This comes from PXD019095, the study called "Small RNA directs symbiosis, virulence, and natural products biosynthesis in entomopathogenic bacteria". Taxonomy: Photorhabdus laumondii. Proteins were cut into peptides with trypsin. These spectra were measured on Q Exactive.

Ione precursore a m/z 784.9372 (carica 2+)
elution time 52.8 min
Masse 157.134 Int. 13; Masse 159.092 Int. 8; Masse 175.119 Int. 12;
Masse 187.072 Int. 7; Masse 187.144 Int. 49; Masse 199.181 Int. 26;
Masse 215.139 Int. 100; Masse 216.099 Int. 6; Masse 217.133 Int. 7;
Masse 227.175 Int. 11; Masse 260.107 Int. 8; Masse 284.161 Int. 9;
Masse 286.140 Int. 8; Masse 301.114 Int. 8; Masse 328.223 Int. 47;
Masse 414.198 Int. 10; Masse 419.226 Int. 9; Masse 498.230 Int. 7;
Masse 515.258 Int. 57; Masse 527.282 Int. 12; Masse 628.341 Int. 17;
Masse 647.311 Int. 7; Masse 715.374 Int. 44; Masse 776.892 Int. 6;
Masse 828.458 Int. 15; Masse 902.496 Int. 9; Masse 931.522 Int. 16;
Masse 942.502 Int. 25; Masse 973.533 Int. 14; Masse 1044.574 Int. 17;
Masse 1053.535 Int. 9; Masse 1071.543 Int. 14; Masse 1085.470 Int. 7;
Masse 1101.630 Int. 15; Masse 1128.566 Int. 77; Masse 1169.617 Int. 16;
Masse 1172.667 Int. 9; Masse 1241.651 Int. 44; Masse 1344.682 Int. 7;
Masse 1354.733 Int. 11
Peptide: TLIIGENLSLPNER, probability 99%
Elemental formula: C68H117N19O23
Monoisotopic mass: 1567.8570 Da
Cleavages seen: 10 of 13
Source protein: Cobalt-precorrin-7 (C(5))-methyltransferase (GPY51_10590, A0A6L9JMC8)
Organism: Photorhabdus laumondii
Neutral mass: 1567.860 Da
Labelled peaks: y1 (175.119), internal GE (187.072), a2 (187.144), internal LI-CO (199.181), b2 (215.139), internal LI (227.175), internal GEN (301.114), b3 (328.223), internal IGEN (414.198), y4-NH3 (498.230), y4 (515.258), y5 (628.341), y6 (715.374), y7 (828.458), y8 (942.502), y9-H2O (1053.535), y9 (1071.543), y10 (1128.566), y11 (1241.651), y12 (1354.733)